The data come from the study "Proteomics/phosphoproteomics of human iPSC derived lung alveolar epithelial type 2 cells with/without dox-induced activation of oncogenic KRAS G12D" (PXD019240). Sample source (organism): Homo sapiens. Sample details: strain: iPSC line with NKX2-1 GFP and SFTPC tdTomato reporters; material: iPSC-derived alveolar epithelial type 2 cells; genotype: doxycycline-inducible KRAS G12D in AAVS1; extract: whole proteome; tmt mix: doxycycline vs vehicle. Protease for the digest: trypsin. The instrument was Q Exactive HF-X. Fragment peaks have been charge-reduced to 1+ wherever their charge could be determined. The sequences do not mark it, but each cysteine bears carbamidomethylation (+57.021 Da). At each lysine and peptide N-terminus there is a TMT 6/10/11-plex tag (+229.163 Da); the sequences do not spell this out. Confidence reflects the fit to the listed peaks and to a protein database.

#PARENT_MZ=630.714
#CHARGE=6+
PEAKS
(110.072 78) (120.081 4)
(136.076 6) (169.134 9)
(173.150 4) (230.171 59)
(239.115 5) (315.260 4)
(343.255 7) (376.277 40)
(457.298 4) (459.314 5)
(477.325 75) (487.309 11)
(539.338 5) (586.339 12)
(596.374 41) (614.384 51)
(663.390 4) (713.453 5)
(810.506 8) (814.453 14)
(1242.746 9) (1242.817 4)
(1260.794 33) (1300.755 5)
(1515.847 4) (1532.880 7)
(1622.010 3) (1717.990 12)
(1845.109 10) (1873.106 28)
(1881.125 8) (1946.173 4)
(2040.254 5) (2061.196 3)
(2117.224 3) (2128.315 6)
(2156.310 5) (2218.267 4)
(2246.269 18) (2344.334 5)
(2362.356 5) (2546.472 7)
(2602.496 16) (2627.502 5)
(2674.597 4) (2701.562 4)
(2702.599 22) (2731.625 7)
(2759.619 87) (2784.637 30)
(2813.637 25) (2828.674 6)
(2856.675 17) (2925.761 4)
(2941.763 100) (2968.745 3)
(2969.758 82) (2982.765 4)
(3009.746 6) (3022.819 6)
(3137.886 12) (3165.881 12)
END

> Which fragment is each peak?
ion	m/z
immonium H	110.072
immonium F	120.081
whole tag	230.171
int. HT	239.115
a1	315.260
b1	343.255
y1	376.277
b2	457.298
y2-H2O	459.314
y2	477.325
int. KE	487.309
y8 2+	539.338
b3	586.339
y3-H2O	596.374
y3	614.384
y4	713.453
y5	810.506
b5	814.453
b7	1300.755
b9	1515.847
a10	1845.109
b10	1873.106
b12	2117.224
a13	2218.267
b13	2246.269
a15	2674.597
b15	2702.599
a16	2731.625
b16	2759.619
a17	2828.674
b17	2856.675
a18	2941.763
b18	2969.758
a20	3137.886
b20	3165.881

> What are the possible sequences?
- LNEIDKESQKPFEVKGPLPVHTK, secure

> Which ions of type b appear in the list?
b1, b2, b3, b5, b7, b9, b10, b12, b13, b15, b16, b17, b18 and b20.

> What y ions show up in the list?
y1, y2, y3, y4, y5 and y8.

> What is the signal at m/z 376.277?
m/z 376.277: y1, the last residue (K), charge 1+.

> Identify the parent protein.
Isoform 2 of NADH dehydrogenase [ubiquinone] flavoprotein 3, mitochondrial (NDUFV3, P56181-2), residues 274 to 296.